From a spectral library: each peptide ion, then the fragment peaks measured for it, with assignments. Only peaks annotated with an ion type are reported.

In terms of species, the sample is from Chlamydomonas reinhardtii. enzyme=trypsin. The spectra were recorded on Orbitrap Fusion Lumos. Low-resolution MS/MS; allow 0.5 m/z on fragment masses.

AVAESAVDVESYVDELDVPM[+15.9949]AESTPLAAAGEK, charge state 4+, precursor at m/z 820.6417
756.50; 100 y8
694.81; 51 y14++
944.56; 45 y10
743.41; 42 b8
757.44; 36 y8 13C
1388.70; 35 y14
1144.59; 33 y12
546.29; 32 y6
171.14; 31 b2
316.19; 30 y3-NH3
1145.63; 27 y12 13C
945.66; 26 y10 13C
529.30; 26 b6
333.21; 24 y3
1073.58; 22 y11
1389.73; 21 y14 13C
404.22; 21 y4
842.49; 20 b9
628.31; 19 b7
475.23; 19 y5
744.37; 17 b8 13C
458.23; 15 b5
858.46; 15 y17++
242.17; 14 b3
511.26; 14 b6-H2O
Assignment confidence: very strong

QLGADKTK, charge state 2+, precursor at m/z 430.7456
129.12; 100 y1-H2O
619.40; 82 y6
214.22; 42 a2
620.42; 38 y6 13C
491.35; 35 y4
248.18; 31 y2
225.12; 31 b2-NH3
467.29; 30 b5-H2O
473.28; 28 y4-H2O
101.08; 28 a1
376.30; 27 y3
147.10; 27 y1
421.76; 19 parent-H2O++
224.26; 18 b2-H2O
562.35; 14 y5
230.16; 13 y2-H2O
310.22; 13 y6++
352.17; 13 b4-H2O
601.40; 11 y6-H2O
282.22; 11 b3-NH3
595.36; 10 b6-H2O
377.35; 10 y3 13C
281.71; 9 y5++
Assignment confidence: very strong

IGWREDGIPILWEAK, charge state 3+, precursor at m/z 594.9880
814.37; 100 b7
856.40; 58 y7
646.37; 57 y5
757.37; 53 b6
815.43; 35 b7 13C
533.21; 33 y4
857.51; 29 y7 13C
927.48; 23 b8
647.27; 22 y5 13C
826.43; 22 y14-H2O++
147.17; 17 y1
513.23; 17 b4 or b9++
1137.63; 14 b10
218.21; 14 y2
419.71; 14 y7-H2O++
714.39; 14 y12++
Assignment confidence: very strong

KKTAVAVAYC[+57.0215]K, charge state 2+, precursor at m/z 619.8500
129.09; 100 y1-H2O
307.17; 29 y2
982.48; 22 y9
541.27; 21 y4
136.10; 17 immonium Y
470.15; 17 y3
711.38; 17 y6
341.25; 15 b3-NH3
769.36; 14 b8
257.24; 14 b2
239.18; 12 b2-H2O
528.25; 12 b5
640.24; 11 y5
983.55; 11 y9 13C
147.09; 11 y1
712.43; 10 y6 13C
289.21; 10 y2-H2O
Assignment confidence: very strong

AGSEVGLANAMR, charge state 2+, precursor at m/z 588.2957
732.43; 100 y7
831.51; 34 y8
562.31; 32 y5
129.12; 26 b2
832.51; 17 y8 13C
675.42; 17 y6
175.17; 16 y1
327.12; 13 b4-H2O
199.10; 11 b3-NH3
198.05; 10 b3-H2O
345.23; 10 b4
216.19; 9 b3
416.25; 8 a5 or y8++
491.31; 8 y4
563.34; 7 y5 13C
157.08; 7 y1-H2O
960.55; 7 y9
676.39; 6 y6 13C
Assignment confidence: very strong

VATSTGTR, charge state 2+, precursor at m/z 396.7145
143.11; 100 a2
622.30; 100 y6
171.06; 60 b2
521.24; 50 y5
434.23; 39 y4
175.13; 39 y1
623.26; 32 y6 13C
693.40; 32 y7
333.20; 25 y3
158.12; 20 y1-NH3
259.13; 19 y2-NH3
316.16; 18 y3-NH3
417.19; 16 y4-NH3
694.30; 12 y7 13C
522.21; 10 y5 13C
Assignment confidence: very strong